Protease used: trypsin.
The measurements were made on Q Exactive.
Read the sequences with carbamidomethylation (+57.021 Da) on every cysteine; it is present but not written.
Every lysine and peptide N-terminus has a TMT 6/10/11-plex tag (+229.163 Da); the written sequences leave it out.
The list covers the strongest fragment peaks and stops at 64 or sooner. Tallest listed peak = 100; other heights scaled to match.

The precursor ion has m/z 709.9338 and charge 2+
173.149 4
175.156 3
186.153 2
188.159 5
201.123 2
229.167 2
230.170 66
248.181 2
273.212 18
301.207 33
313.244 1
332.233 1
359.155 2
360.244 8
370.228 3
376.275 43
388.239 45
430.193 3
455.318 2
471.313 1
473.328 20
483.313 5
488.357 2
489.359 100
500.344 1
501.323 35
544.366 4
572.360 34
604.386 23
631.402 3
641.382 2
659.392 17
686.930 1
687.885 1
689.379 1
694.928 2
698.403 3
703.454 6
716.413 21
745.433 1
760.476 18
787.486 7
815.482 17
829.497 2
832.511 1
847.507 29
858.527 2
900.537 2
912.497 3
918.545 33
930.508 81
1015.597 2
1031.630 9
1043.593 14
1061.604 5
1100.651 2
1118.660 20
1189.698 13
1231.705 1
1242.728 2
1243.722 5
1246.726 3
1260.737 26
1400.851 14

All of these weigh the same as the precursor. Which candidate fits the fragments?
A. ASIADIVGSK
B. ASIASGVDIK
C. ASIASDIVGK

Answer: B (ASIASGVDIK).

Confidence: 99%
Marked peaks: {"201.123": "int SI", "230.170": "whole tag", "273.212": "a1", "301.207": "b1", "359.155": "int SGVD", "360.244": "a2", "370.228": "b2-H2O", "376.275": "y1", "388.239": "b2", "473.328": "a3", "483.313": "b3-H2O", "489.359": "y2", "501.323": "b3", "544.366": "a4", "572.360": "b4", "604.386": "y3", "641.382": "b5-H2O", "659.392": "b5", "698.403": "b6-H2O", "703.454": "y4", "716.413": "b6", "760.476": "y5", "787.486": "a7", "815.482": "b7", "829.497": "y6-H2O", "847.507": "y6", "900.537": "y7-H2O", "912.497": "b8-H2O", "918.545": "y7", "930.508": "b8", "1015.597": "a9", "1031.630": "y8", "1043.593": "b9", "1100.651": "y9-H2O", "1118.660": "y9"}